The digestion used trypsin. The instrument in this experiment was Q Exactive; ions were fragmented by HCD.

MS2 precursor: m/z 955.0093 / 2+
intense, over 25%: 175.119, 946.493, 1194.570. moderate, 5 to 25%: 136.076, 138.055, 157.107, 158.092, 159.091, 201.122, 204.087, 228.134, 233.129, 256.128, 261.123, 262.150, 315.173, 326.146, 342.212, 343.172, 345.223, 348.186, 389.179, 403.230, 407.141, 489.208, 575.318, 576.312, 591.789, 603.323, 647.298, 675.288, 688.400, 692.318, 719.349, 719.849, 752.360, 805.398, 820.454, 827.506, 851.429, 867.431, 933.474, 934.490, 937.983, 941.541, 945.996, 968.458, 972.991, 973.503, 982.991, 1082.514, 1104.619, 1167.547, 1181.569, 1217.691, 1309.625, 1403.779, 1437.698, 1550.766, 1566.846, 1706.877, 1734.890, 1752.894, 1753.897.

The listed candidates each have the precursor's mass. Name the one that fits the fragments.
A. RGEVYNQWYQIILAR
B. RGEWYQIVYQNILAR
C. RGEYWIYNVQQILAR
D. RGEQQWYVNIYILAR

C, namely RGEYWIYNVQQILAR. Matched b and y ions per candidate: 8 for A, 11 for B, 19 for C and 8 for D.

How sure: 99%
Peak identities: 136.076 Imm-Y, 157.107 y(1)-18, 158.092 y(1)-17, 159.091 Imm-W, 175.119 y(1), 228.134 int VQ, 315.173 a(3), 326.146 b(3)-17, 342.212 y(3)-17, 343.172 b(3), 489.208 b(4)-17, 675.288 b(5)-17, 692.318 b(5), 719.349 b(11)(2+), 719.849 b(11)(2+) isotope, 805.398 b(6), 827.506 y(7), 941.541 y(8), 945.996 parent-18(2+), 946.493 parent-17(2+), 968.458 b(7), 1082.514 b(8), 1104.619 y(9), 1181.569 b(9), 1217.691 y(10), 1309.625 b(10), 1403.779 y(11), 1437.698 b(11), 1550.766 b(12), 1566.846 y(12), 1734.890 b(14), 1752.894 y(14), 1753.897 y(14) isotope